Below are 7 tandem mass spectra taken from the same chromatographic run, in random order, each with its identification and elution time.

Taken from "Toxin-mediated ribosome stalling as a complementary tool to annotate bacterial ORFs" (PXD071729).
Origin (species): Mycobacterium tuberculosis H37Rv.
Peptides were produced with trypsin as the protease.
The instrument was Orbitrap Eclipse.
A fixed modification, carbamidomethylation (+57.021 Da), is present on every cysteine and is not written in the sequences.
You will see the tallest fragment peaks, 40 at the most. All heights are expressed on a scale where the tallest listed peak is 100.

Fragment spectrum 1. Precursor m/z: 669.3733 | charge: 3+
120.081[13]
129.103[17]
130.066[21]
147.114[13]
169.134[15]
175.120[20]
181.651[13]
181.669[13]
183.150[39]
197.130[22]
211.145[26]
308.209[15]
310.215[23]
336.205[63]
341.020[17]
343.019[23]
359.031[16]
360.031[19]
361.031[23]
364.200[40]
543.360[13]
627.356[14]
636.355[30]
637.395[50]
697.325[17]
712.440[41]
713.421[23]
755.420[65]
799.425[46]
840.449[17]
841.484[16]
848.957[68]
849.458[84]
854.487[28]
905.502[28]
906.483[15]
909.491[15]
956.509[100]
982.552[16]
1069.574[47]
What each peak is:
y1	175.120
y5	627.356
y7	755.420
y8	854.487
y9	982.552
y10	1069.574
y15++	799.425
y16++	848.957
y17++	905.502
y18+++	636.355
b2	197.130
b3	310.215
y16-NH3++	840.449
a2	169.134
y16++ 13C	849.458
Sequences that fit:
1. VPIVGDDIKSQVGATITHR [0.99]
Eluted at 74.1 min

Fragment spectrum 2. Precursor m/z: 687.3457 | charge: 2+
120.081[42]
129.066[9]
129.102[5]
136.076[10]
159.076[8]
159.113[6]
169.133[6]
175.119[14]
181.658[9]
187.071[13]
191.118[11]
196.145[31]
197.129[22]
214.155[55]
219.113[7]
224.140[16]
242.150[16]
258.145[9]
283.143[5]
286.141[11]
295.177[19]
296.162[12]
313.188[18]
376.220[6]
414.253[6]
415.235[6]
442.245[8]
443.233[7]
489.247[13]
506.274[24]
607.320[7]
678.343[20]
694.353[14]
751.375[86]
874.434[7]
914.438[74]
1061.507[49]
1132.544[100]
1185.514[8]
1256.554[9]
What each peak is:
y1	175.119
y4	506.274
y5	607.320
y6	694.353
y7	751.375
y8	914.438
y9	1061.507
y10	1132.544
b2	242.150
b3	313.188
y4-NH3	489.247
b2-H2O	224.140
b3-H2O	295.177
b3-NH3	296.162
b4-H2O	442.245
b4-NH3	443.233
a2	214.155
precursor-H2O++	678.343
internal-AF-CO	191.118
internal-AF	219.113
immonium F	120.081
immonium Y	136.076
Sequences that fit:
1. QIAFYGSTPAYR [0.99]
Probably co-isolated: GEVLSVAFAGEDQHQDTGAK (3+, m/z 687.00): b2 187.071, b3 286.141, y4 376.220, y11 1185.514, y12 1256.554
Eluted at 70.8 min

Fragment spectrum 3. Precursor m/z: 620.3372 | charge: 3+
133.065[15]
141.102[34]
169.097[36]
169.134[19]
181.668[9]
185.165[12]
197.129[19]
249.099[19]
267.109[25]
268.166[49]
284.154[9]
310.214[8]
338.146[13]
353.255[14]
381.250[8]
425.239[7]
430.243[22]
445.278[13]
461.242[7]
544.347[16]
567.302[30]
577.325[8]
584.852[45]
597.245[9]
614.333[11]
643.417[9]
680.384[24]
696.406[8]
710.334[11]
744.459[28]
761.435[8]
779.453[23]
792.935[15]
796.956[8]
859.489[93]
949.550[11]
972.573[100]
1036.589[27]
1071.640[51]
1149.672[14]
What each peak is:
y4	430.243
y5	567.302
y5++	284.154
y6	680.384
y7	779.453
y9	949.550
y10	1036.589
y11	1149.672
y15++	761.435
y16++	796.956
y17+++	577.325
b2	267.109
b3	338.146
b6	597.245
b7	710.334
b2-H2O	249.099
precursor-H2O+++	614.333
Sequences that fit:
1. EHAMGAILSGIVLHGPTR [0.99]
Eluted at 92.1 min

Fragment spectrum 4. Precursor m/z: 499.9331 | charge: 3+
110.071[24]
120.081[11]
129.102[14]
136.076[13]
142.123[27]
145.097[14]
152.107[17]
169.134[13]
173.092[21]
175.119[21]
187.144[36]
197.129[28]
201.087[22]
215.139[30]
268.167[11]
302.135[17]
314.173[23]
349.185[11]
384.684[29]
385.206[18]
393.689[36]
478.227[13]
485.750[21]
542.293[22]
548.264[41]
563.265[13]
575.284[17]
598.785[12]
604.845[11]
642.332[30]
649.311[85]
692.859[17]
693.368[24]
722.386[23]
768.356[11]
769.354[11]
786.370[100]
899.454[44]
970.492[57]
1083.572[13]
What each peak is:
y1	175.119
y5	548.264
y6	649.311
y7	786.370
y7++	393.689
y8	899.454
y9	970.492
y9++	485.750
y10	1083.572
y10++	542.293
y12++	642.332
y13++	692.859
b2	215.139
y7-H2O	768.356
y7-H2O++	384.684
b2-H2O	197.129
b3-H2O	268.167
a2	187.144
internal-TA-CO	145.097
internal-TA	173.092
internal-AE	201.087
internal-TAE	302.135
internal-AEI	314.173
immonium H	110.071
y7-H2O 13C	769.354
Sequences that fit:
1. LTAEIALHTGMANR [0.99]
Eluted at 65.5 min

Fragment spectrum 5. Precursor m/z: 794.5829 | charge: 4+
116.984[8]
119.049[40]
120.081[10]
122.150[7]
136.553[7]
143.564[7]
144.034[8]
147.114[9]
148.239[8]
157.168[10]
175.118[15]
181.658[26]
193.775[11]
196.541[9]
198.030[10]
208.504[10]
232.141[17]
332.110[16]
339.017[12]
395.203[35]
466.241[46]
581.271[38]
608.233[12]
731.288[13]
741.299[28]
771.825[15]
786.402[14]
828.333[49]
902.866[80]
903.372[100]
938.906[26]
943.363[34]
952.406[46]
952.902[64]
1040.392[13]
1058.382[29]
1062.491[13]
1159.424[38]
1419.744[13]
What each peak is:
y1	175.118
y2	232.141
y3	395.203
y4	466.241
y5	581.271
y6	741.299
y7	828.333
y8	943.363
y9	1058.382
y10	1159.424
b12++	771.825
b14++	902.866
b15++	952.406
y9-H2O	1040.392
internal-TDD	332.110
immonium F	120.081
b14++ 13C	903.372
b15++ 13C	952.902
Sequences that fit:
1. KSEPYCGYQHYEFDVITDDSCDAYGR [0.99]
Eluted at 84.6 min

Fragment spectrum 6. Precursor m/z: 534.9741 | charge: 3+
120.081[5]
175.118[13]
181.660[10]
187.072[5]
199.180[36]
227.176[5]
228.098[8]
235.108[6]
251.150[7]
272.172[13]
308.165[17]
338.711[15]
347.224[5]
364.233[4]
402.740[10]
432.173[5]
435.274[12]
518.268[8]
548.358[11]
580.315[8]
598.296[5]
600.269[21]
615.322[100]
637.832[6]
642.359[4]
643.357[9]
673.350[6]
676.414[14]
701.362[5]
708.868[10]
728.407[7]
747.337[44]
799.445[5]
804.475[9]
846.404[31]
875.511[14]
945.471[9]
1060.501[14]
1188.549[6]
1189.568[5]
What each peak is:
y1	175.118
y4	518.268
y5	615.322
y5++	308.165
y6	728.407
y7	799.445
b2	251.150
b3	364.233
b4	435.274
b5	548.358
b6	676.414
b6++	338.711
b7	804.475
b7++	402.740
b8	875.511
y5-NH3	598.296
Sequences that fit:
1. LHLALQQAIPQQSR [0.99]
Probably co-isolated: LISTGADVVFGCHAR (3+, m/z 534.94): b2 227.176, y5 600.269, y6 747.337, y7 846.404, y8 945.471, y9 1060.501
Eluted at 72.4 min

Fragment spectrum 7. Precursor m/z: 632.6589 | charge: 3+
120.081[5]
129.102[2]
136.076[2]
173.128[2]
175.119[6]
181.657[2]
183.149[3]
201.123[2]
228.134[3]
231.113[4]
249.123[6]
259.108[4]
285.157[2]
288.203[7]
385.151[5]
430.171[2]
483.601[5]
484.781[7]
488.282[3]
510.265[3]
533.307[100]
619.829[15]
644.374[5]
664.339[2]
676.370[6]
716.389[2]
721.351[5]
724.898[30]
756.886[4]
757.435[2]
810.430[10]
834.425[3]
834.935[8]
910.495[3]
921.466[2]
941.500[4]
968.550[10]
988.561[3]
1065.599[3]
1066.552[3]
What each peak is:
y1	175.119
y4	488.282
y6	716.389
y8	910.495
y11++	619.829
y12++	676.370
y13++	724.898
y15++	810.430
b2-H2O	259.108
b4-H2O	430.171
a2	249.123
immonium F	120.081
Sequences that fit:
1. EFGNPLGDRPPLDELAR [0.99]
Eluted at 91.6 min